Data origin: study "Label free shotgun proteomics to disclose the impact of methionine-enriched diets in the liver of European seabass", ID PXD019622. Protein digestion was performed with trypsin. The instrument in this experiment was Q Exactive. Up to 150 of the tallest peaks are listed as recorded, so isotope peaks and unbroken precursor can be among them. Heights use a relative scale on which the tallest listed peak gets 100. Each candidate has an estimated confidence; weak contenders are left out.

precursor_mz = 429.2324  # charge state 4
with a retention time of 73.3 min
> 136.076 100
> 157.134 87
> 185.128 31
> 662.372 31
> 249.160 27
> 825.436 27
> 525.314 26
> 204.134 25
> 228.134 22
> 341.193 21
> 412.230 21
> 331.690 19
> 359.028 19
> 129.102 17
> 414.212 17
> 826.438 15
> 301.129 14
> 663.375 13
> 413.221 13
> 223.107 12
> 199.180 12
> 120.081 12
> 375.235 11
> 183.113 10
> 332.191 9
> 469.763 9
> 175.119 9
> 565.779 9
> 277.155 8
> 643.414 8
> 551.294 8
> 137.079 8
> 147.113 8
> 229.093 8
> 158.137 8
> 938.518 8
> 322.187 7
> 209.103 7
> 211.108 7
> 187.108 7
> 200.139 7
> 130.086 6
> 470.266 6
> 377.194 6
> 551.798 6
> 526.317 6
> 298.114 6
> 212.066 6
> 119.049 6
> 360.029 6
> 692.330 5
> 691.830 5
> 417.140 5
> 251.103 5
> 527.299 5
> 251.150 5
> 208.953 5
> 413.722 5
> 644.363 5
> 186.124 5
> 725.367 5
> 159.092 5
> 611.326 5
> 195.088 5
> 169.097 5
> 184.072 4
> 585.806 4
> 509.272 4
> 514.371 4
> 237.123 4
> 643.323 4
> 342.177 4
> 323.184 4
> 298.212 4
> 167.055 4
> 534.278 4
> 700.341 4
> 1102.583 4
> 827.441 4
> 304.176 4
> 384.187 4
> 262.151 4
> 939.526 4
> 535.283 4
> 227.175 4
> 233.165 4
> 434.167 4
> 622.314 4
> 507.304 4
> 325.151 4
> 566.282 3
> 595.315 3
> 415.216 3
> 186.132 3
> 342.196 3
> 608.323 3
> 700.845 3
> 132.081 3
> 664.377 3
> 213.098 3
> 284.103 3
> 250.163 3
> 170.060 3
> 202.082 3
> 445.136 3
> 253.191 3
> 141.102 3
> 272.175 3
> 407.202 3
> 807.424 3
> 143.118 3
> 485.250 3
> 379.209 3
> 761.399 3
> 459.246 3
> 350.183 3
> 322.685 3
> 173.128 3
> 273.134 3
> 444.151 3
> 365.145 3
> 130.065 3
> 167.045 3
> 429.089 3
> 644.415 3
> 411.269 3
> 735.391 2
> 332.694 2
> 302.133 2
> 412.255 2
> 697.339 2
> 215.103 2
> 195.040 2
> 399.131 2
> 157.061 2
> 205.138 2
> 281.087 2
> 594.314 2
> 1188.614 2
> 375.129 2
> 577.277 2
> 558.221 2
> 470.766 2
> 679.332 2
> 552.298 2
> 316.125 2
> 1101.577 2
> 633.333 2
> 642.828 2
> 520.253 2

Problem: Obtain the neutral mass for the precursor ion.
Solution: Taking the proton mass 1.00728 off the m/z and then multiplying by 4 gives 1712.900 Da.

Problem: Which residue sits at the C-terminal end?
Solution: Lysine (K).

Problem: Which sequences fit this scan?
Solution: ALLNNSYLYHLAHGK
Assignment confidence: 99%

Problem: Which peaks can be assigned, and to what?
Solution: y1-18 (129.102), y1-17 (130.086), immonium Y (136.076), immonium Y M+1 (137.079), y1 (147.113), a2 (157.134), a2 M+1 (158.137), int. NS-18 (184.072), b2 (185.128), y2-18 (186.124), b2 M+1 (186.132), y2-17 (187.108), int. HG (195.088), int. LL-28 (199.180), int. LN-28 (200.139), int. NS (202.082), y2 (204.134), y2 M+1 (205.138), int. AH (209.103), int. SY-28 (223.107), int. LL (227.175), int. LN (228.134), int. NN (229.093), int. YL-28 (249.160), int. YL-28 M+1 (250.163), int. SY (251.103), int. HL (251.150), int. YH-28 (273.134), int. YL (277.155), int. NNS-18 (298.114), b3 (298.212), int. YH (301.129), int. YH M+1 (302.133), int. NNS (316.125), int. HLA (322.187), y3-18 (323.184), y6^2 (331.690), y6^2 M+1 (332.191), y6^2 M+2 (332.694), y3 (341.193), int. LNN (342.177), y3 M+1 (342.196), int. NSY (365.145), int. LAHG (379.209), y4 (412.230), b4 (412.255), y7^2 (413.221), y7^2 M+1 (413.722), int. LYH (414.212), int. LYH M+1 (415.216), int. HLAH (459.246), y8^2 (469.763), y8^2 M+1 (470.266), y8^2 M+2 (470.766), int. YHLA (485.250), b5-17 (509.272), y5 (525.314), y5 M+1 (526.317), int. LYHL (527.299), y9^2 (551.294), y9^2 M+1 (551.798), y9^2 M+2 (552.298), int. YLYH (577.277), y10-18^2 (585.806), y6 (662.372), y6 M+1 (663.375), y6 M+2 (664.377), y12-17^2 (700.341), y12-17^2 M+1 (700.845), y7 (825.436), y7 M+1 (826.438), y7 M+2 (827.441), y8 (938.518), y8 M+1 (939.526), y9 (1101.577), y10 (1188.614)

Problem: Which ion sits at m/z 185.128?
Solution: The signal at m/z 185.128 corresponds to b2, namely the first 2 residues (AL), charge 1+.

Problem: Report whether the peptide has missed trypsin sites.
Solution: It has none.